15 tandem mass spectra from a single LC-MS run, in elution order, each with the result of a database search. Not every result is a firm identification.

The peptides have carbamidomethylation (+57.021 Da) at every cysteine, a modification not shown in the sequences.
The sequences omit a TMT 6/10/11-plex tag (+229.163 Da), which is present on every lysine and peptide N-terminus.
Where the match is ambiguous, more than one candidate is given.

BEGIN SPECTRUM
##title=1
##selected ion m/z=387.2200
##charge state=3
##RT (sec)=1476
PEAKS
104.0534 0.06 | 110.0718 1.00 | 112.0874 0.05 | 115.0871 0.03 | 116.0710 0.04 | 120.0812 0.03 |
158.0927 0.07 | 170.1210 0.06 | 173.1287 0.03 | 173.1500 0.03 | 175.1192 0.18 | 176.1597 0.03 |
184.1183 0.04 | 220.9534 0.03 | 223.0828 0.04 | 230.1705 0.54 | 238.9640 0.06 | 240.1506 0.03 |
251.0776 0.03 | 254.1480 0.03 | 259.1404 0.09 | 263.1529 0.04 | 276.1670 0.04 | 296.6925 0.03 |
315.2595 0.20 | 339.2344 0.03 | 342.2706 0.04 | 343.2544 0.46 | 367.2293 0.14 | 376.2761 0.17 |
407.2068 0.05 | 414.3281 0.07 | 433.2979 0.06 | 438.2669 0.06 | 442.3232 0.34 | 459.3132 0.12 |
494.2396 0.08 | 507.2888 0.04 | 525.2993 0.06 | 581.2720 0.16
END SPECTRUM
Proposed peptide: IVHSSMTR - firm, 99%
Cleavages seen: 7 of 7; Protein match: Serine/threonine-protein phosphatase PGAM5, mitochondrial (Pgam5, Q8BX10); Protein's organism: Mus musculus
What each peak is:
  104.05 immonium M
  110.07 immonium H
  112.09 immonium R-NH3
  158.09 y1-NH3
  175.12 y1
  230.17 tag ion
  259.14 y2-NH3
  276.17 y2
  315.26 a1
  343.25 b1
  407.21 y3
  414.33 a2
  442.32 b2
  494.24 y4
  581.27 y5

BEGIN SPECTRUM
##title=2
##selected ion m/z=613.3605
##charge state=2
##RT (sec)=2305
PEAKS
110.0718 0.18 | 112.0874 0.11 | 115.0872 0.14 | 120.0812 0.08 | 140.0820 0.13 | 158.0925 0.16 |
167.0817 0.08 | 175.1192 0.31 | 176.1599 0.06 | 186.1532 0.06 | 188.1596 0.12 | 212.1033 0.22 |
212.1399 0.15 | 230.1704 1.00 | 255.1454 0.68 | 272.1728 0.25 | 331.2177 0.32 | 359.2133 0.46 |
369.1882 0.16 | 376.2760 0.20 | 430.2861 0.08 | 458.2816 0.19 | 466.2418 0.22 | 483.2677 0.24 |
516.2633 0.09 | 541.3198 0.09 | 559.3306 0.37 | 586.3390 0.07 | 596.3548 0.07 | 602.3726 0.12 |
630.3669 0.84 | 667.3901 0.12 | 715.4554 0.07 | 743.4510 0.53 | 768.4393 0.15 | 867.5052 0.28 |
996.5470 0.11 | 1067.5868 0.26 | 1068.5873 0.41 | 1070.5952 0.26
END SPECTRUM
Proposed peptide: EVTALPNPR - firm, 99%
Cleavages seen: 7 of 8; Protein match: Perilipin-1 (Plin1, Q8CGN5); Protein's organism: Mus musculus
What each peak is:
  112.09 immonium R-NH3
  158.09 y1-NH3
  175.12 y1
  212.10 internal PN
  230.17 tag ion
  255.15 y2-NH3
  272.17 y2
  331.22 a1
  359.21 b1
  369.19 y3-NH3
  430.29 a2
  458.28 b2
  466.24 y4-NH3
  483.27 y4
  541.32 b3-H2O
  559.33 b3
  596.35 y5
  602.37 a4
  630.37 b4
  667.39 y6
  715.46 a5
  743.45 b5
  768.44 y7
  867.51 y8

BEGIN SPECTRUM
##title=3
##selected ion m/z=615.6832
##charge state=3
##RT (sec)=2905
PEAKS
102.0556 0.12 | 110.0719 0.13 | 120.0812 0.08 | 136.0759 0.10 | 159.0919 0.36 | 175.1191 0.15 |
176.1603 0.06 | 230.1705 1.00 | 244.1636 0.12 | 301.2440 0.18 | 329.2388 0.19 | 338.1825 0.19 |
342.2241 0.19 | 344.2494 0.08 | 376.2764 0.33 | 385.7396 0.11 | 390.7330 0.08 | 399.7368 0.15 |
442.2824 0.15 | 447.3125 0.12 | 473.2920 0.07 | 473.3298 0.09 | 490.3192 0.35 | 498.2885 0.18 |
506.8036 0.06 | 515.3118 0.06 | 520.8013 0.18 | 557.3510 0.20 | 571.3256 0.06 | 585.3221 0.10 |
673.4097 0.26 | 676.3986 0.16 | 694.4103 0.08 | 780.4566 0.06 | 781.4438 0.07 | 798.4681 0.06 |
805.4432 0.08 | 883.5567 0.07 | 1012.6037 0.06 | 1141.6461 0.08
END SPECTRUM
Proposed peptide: REPVSLEEWNK - firm, 99%
Cleavages seen: 6 of 10; Protein match: TBC1 domain family member 15 (Tbc1d15, Q9CXF4); Protein's organism: Mus musculus
What each peak is:
  102.06 immonium E
  159.09 immonium W
  230.17 tag ion
  376.28 y1
  390.73 b5-H2O++
  399.74 b5++
  473.29 y2-NH3
  490.32 y2
  498.29 b2-NH3
  515.31 b2
  520.80 b7++
  585.32 b8++
  676.40 y3
  694.41 b4-NH3
  780.46 b5-H2O
  781.44 b5-NH3
  798.47 b5
  805.44 y4

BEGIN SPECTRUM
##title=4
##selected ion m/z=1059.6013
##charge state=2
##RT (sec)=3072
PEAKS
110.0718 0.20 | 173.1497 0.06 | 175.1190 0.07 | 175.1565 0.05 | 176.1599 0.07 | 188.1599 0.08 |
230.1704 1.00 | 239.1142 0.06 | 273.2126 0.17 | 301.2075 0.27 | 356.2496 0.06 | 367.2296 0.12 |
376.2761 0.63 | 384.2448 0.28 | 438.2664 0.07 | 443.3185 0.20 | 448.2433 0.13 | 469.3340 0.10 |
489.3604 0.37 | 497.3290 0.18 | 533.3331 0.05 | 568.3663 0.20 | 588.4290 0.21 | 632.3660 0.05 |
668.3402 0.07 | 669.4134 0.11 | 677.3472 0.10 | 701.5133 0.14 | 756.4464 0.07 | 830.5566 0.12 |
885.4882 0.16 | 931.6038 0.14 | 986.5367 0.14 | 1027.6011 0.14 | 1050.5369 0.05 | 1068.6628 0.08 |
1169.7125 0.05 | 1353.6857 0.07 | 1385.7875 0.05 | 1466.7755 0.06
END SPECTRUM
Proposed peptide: AM[Oxidation]IATSETHTELVIK - firm, 99%
Cleavages seen: 12 of 14; Protein match: Titin (Ttn, A2ASS6); Protein's organism: Mus musculus
What each peak is:
  110.07 immonium H
  230.17 tag ion
  239.11 internal TH
  273.21 a1
  301.21 b1
  376.28 y1
  384.24 b2-CH4SO
  448.24 b2
  489.36 y2
  497.33 b3-CH4SO
  533.33 a3
  568.37 b4-CH4SO
  588.43 y3
  632.37 b4
  669.41 b5-CH4SO
  701.51 y4
  756.45 b6-CH4SO
  830.56 y5
  885.49 b7-CH4SO
  931.60 y6
  986.54 b8-CH4SO
  1027.60 p-CH4SO++
  1050.54 b8
  1068.66 y7
  1169.71 y8
  1353.69 b11-CH4SO
  1385.79 y10
  1466.78 b12-CH4SO

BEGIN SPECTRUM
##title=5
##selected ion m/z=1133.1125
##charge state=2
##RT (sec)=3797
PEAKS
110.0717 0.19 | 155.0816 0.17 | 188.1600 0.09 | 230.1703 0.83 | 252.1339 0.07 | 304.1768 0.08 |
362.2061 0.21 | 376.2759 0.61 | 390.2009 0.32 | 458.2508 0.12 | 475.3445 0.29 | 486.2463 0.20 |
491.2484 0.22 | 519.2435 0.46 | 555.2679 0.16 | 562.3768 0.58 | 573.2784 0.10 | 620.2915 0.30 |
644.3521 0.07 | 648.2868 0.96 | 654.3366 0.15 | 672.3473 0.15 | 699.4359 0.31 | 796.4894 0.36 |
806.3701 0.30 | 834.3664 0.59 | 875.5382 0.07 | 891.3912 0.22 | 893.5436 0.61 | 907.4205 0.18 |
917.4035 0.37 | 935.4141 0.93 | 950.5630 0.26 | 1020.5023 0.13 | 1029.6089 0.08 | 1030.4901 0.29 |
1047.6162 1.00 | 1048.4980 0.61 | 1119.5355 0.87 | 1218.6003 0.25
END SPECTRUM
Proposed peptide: CEEWTIAVPGPPHSVK - firm, 99%
Cleavages seen: 15 of 15; Protein match: Myomesin-1 (Myom1, Q62234); Protein's organism: Mus musculus
What each peak is:
  110.07 immonium H
  155.08 internal PG
  230.17 tag ion
  252.13 internal PGP
  362.21 a1
  376.28 y1
  390.20 b1
  475.34 y2
  486.25 internal PGPPH
  491.25 a2
  519.24 b2
  562.38 y3
  573.28 internal PGPPHS
  620.29 a3
  648.29 b3
  699.44 y4
  796.49 y5
  806.37 a4
  834.37 b4
  875.54 y6-H2O
  893.54 y6
  907.42 a5
  917.40 b5-H2O
  935.41 b5
  950.56 y7
  1020.50 a6
  1029.61 y8-H2O
  1030.49 b6-H2O
  1047.62 y8
  1048.50 b6
  1119.54 b7
  1218.60 b8

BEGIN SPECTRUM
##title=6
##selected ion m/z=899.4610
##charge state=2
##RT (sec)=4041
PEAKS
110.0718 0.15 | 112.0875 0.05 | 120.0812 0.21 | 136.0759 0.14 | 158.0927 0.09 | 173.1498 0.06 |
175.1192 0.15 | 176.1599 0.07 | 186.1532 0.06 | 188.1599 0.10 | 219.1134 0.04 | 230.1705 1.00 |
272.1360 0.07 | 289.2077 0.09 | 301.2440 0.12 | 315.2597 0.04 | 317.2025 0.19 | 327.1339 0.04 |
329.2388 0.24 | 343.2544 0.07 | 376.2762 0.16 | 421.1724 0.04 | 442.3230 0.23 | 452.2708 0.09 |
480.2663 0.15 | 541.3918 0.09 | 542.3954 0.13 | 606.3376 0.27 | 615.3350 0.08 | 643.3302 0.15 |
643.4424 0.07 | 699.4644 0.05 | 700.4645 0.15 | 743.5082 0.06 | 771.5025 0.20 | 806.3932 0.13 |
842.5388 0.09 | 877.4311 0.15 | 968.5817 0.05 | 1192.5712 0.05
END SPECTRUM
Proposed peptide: SYYYAISDFAVGGR - firm, 99%
Cleavages seen: 7 of 13; Protein match: Laminin subunit gamma-1 (Lamc1, P02468); Protein's organism: Mus musculus
What each peak is:
  112.09 immonium R-NH3
  120.08 immonium F
  136.08 immonium Y
  158.09 y1-NH3
  175.12 y1
  230.17 tag ion
  272.14 y3-NH3
  289.21 a1
  317.20 b1
  421.17 internal SDFA
  452.27 a2
  480.27 b2
  606.34 y6
  615.34 a3
  643.33 b3
  806.39 b4
  877.43 b5
  1192.57 b8

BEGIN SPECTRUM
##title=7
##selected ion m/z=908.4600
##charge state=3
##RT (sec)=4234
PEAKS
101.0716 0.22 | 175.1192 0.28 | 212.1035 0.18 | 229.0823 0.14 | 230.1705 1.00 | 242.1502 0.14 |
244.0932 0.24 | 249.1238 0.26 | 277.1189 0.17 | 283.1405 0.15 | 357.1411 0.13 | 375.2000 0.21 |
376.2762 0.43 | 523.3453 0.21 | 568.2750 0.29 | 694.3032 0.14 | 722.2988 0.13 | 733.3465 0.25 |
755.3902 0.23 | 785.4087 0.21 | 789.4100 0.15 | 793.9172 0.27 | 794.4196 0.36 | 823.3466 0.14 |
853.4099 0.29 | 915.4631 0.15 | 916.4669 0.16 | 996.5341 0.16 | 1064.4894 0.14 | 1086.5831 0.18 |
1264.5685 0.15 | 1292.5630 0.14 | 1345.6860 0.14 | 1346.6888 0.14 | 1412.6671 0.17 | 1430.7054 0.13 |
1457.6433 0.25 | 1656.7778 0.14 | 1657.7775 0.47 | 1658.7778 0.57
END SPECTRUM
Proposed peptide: AYM[Oxidation]QNPNAIILCIQDGSVDAER - tentative, 60%
What each peak is:
  101.07 immonium Q
  175.12 y1
  230.17 tag ion
  375.20 y3
  733.35 y7
  789.41 b5-CH4SO
  853.41 b5

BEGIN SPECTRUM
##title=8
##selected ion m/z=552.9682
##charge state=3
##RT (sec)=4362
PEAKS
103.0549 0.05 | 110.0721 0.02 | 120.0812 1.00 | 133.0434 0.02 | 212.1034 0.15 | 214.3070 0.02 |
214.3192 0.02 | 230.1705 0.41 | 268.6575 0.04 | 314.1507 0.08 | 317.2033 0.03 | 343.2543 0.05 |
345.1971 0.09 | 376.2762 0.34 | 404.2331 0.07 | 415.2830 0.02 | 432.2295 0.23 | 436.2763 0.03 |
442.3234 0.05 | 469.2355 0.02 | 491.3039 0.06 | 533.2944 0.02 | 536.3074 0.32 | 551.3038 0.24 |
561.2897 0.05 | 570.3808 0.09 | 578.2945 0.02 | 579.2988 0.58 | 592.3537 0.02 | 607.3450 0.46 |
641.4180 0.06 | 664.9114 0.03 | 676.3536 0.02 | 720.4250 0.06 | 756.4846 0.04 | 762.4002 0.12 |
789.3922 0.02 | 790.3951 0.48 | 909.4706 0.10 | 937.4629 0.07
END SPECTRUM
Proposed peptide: DSFPNFLACK - firm, 99%
Cleavages seen: 9 of 9; Protein match: NADH dehydrogenase [ubiquinone] 1 beta subcomplex subunit 7 (Ndufb7, Q9CR61); Protein's organism: Mus musculus
What each peak is:
  120.08 immonium F
  133.04 immonium C(cam)
  212.10 internal PN
  230.17 tag ion
  268.66 y2++
  317.20 a1
  345.20 b1
  376.28 y1
  404.23 a2
  432.23 b2
  536.31 y2
  551.30 a3
  561.29 b3-H2O
  579.30 b3
  607.35 y3
  676.35 b4
  720.43 y4
  762.40 a5
  790.40 b5
  909.47 a6
  937.46 b6

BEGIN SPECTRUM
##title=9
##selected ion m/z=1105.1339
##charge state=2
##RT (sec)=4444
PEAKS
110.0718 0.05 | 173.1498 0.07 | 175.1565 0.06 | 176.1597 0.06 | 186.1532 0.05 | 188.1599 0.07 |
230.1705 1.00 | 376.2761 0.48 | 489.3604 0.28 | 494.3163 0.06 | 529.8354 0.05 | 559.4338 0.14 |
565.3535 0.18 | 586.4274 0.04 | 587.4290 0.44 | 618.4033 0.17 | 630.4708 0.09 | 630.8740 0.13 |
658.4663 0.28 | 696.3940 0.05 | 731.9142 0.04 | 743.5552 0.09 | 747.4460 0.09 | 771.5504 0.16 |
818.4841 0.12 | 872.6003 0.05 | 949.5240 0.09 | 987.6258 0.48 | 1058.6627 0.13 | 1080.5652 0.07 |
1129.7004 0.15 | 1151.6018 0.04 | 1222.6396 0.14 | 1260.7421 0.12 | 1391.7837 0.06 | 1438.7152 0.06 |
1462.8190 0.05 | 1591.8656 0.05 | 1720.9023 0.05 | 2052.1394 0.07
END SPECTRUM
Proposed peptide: KAITDAAMMAEELK - firm, 99%
Cleavages seen: 13 of 13
What each peak is:
  230.17 tag ion
  376.28 y1
  489.36 y2
  559.43 a1
  565.35 b7++
  587.43 b1
  618.40 y3
  630.47 a2
  630.87 b8++
  658.47 b2
  696.39 b9++
  731.91 b10++
  743.56 a3
  747.45 y4
  771.55 b3
  818.48 y5
  872.60 b4
  949.52 y6
  987.63 b5
  1058.66 b6
  1080.57 y7
  1129.70 b7
  1151.60 y8
  1222.64 y9
  1260.74 b8
  1391.78 b9
  1438.72 y11
  1462.82 b10
  1591.87 b11
  1720.90 b12

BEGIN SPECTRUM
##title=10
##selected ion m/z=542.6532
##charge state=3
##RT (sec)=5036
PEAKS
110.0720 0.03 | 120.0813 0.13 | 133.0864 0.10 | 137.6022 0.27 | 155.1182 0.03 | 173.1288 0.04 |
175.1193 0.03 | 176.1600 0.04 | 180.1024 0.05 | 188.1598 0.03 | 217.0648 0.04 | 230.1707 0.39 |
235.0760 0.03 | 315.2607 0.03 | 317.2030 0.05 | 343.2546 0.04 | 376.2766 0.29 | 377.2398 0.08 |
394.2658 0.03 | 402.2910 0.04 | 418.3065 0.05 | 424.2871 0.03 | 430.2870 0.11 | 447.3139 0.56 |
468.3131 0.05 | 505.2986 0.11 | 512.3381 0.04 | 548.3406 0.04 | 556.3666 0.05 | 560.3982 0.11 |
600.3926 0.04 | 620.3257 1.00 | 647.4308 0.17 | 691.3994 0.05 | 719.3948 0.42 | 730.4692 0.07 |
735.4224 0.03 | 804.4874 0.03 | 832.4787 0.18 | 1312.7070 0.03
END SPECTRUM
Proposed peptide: FQDVLM[Oxidation]SLAK - firm, 99%
Cleavages seen: 9 of 9; Protein match: Talin-2 (Tln2, Q71LX4); Protein's organism: Mus musculus
What each peak is:
  120.08 immonium F
  217.06 internal M[Oxidation]S-H2O
  230.17 tag ion
  235.08 internal M[Oxidation]S
  376.28 y1
  377.24 b1
  430.29 y2-NH3
  447.31 y2
  505.30 b2
  560.40 y3
  620.33 b3
  647.43 y4
  691.40 a4
  719.39 b4
  730.47 y5-CH4SO
  804.49 a5
  832.48 b5

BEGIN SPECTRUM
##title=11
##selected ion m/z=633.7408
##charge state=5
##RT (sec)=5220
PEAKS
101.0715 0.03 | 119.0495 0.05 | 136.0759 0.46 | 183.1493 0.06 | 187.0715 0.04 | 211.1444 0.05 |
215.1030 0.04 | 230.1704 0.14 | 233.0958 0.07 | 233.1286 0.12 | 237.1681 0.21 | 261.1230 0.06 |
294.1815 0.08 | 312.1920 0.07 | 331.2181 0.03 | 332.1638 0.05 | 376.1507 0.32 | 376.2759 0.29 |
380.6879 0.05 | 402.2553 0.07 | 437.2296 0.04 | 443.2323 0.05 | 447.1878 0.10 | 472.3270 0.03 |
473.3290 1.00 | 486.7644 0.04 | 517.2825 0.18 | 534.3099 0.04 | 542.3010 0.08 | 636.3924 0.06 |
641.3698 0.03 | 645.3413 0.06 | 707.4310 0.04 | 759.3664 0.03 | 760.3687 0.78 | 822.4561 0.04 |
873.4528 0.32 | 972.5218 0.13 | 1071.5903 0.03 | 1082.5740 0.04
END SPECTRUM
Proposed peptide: TADQDLVVDAGQPLTMVVPYDAYPK - firm, 99%
Cleavages seen: 14 of 24; Protein match: Titin (Ttn, A2ASS6); Protein's organism: Mus musculus
What each peak is:
  101.07 immonium Q
  136.08 immonium Y
  183.15 internal PL-CO
  187.07 internal AD
  211.14 internal PL
  215.10 internal VD
  230.17 tag ion
  233.10 internal TM
  233.13 internal PY-CO
  237.17 y2++
  261.12 internal PY
  294.18 internal PLT-H2O
  312.19 internal PLT
  331.22 b1
  332.16 internal TMV
  376.15 internal PYD
  376.28 y1
  402.26 b2
  443.23 internal PLTM
  447.19 internal PYDA
  473.33 y2
  517.28 b3
  542.30 internal PLTMV
  636.39 y3
  641.37 internal PLTMVV
  645.34 b4
  707.43 y4
  760.37 b5
  822.46 y5
  873.45 b6
  972.52 b7
  1071.59 b8
  1082.57 y7

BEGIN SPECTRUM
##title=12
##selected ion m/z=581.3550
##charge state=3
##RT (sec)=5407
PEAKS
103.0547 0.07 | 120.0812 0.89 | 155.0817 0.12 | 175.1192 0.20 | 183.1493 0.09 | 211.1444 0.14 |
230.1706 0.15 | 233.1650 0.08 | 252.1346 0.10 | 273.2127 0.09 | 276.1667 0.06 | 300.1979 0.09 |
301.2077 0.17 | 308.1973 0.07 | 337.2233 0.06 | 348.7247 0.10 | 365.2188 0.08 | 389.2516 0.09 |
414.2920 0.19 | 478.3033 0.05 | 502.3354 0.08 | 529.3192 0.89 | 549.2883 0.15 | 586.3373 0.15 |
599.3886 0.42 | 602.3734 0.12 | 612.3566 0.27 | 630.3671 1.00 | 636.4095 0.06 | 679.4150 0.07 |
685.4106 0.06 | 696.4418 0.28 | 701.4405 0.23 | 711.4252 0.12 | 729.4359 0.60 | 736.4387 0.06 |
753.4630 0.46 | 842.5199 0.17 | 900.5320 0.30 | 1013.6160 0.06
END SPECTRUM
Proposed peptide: ALDTVLFGPPLLTR - firm, 99%
Cleavages seen: 13 of 13; Protein match: Stromal interaction molecule 1 (Stim1, P70302); Protein's organism: Mus musculus
What each peak is:
  120.08 immonium F
  155.08 internal GP
  175.12 y1
  183.15 internal PL-CO
  211.14 internal PL
  230.17 tag ion
  252.13 internal GPP
  273.21 a1
  276.17 y2
  300.20 y5++
  301.21 b1
  308.20 internal PPL
  348.72 y6++
  365.22 internal GPPL
  389.25 y3
  414.29 b2
  502.34 y4
  529.32 b3
  599.39 y5
  602.37 a4
  612.36 b4-H2O
  630.37 b4
  679.42 y6-NH3
  696.44 y6
  701.44 a5
  711.43 b5-H2O
  729.44 b5
  736.44 y7-NH3
  753.46 y7
  842.52 b6
  900.53 y8
  1013.62 y9

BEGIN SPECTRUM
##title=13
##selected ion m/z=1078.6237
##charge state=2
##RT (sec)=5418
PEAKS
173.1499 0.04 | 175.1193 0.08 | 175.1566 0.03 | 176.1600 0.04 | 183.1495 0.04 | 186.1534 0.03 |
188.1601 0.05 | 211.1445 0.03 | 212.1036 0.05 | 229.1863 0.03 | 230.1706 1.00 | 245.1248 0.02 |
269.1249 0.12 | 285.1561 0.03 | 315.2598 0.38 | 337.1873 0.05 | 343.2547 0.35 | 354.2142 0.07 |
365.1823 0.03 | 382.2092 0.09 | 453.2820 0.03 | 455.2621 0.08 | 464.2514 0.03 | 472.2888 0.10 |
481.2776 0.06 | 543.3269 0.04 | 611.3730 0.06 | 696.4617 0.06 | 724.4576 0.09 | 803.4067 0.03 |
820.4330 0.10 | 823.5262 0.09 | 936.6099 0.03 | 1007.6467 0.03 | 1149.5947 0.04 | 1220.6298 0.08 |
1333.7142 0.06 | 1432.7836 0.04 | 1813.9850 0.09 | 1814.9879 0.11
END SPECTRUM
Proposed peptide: LPNGLVIASLENYAPLSR - firm, 99%
Cleavages seen: 10 of 17; Protein match: Cytochrome b-c1 complex subunit 2, mitochondrial (Uqcrc2, Q9DB77); Protein's organism: Mus musculus
What each peak is:
  175.12 y1
  183.15 internal PL-CO
  211.14 internal PL
  212.10 internal PN
  230.17 tag ion
  245.12 y2-NH3
  269.12 internal PNG
  285.16 internal NGL
  315.26 a1
  343.25 b1
  382.21 internal PNGL
  455.26 y4-NH3
  472.29 y4
  481.28 internal PNGLV
  543.33 y5
  611.37 b4
  696.46 a5
  724.46 b5
  803.41 y7-NH3
  820.43 y7
  823.53 b6
  936.61 b7
  1007.65 b8
  1149.59 y10
  1220.63 y11
  1333.71 y12
  1432.78 y13
  1813.99 y17
  1814.99 y17 13C

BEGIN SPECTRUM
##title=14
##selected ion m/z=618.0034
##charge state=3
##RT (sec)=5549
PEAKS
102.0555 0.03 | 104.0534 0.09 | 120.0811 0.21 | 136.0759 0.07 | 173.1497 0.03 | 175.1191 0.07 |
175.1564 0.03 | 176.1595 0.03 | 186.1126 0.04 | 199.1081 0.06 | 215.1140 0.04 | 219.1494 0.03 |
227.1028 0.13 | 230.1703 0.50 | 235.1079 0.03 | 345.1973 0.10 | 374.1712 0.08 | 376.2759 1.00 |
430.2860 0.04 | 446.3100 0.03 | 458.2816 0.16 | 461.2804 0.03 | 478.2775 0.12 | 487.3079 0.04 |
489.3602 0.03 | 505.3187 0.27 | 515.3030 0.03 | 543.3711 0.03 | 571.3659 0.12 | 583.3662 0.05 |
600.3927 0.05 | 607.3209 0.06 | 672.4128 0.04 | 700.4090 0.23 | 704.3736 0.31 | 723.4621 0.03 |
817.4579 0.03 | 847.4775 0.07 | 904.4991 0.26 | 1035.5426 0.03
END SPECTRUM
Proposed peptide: DLIEFGMIPEFVGR - firm, 99%
Cleavages seen: 11 of 13; Protein match: ATP-dependent clpX-like chaperone, mitochondrial (Clpx, Q9JHS4); Protein's organism: Mus musculus
What each peak is:
  102.06 immonium E
  104.05 immonium M
  120.08 immonium F
  175.12 y1
  199.11 internal PE-CO
  215.11 y2-NH3
  227.10 internal PE
  230.17 tag ion
  345.20 b1
  374.17 internal PEF
  430.29 a2
  458.28 b2
  478.28 y4
  543.37 a3
  571.37 b3
  607.32 y5
  672.41 a4
  700.41 b4
  704.37 y6
  817.46 y7
  847.48 b5
  904.50 b6
  1035.54 b7

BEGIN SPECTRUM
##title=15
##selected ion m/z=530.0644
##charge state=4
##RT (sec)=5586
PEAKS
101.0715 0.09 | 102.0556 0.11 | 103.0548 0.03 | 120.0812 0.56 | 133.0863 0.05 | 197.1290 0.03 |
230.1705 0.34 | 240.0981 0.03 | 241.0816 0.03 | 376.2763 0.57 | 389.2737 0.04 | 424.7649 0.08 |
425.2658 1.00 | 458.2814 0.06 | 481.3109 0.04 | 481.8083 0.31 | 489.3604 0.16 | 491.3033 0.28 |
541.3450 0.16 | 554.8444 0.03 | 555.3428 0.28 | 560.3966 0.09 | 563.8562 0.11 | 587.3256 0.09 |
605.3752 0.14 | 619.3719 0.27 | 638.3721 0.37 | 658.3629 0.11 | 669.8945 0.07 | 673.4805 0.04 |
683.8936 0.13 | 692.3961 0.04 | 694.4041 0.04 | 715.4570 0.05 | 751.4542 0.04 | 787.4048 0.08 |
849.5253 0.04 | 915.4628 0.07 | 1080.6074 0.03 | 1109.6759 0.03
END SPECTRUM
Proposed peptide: FKDIFQEIFDK - firm, 99%
Cleavages seen: 8 of 10; Protein match: Isocitrate dehydrogenase [NADP], mitochondrial (Idh2, P54071); Protein's organism: Mus musculus
What each peak is:
  101.07 immonium Q
  102.06 immonium E
  120.08 immonium F
  230.17 tag ion
  376.28 y1
  425.27 b3++
  481.81 b4++
  491.30 y2
  555.34 b5++
  619.37 b6++
  638.37 y3
  683.89 b7++
  751.45 y4
  849.53 b3
  1109.68 b5

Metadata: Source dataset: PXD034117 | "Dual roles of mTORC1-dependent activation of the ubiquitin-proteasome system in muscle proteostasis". The material is from Mus musculus. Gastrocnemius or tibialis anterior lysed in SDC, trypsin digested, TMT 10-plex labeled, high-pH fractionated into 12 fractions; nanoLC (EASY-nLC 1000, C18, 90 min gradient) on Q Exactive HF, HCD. The sample: material: skeletal muscle. The proteins were cleaved with trypsin. Acquisition was done on Q Exactive HF.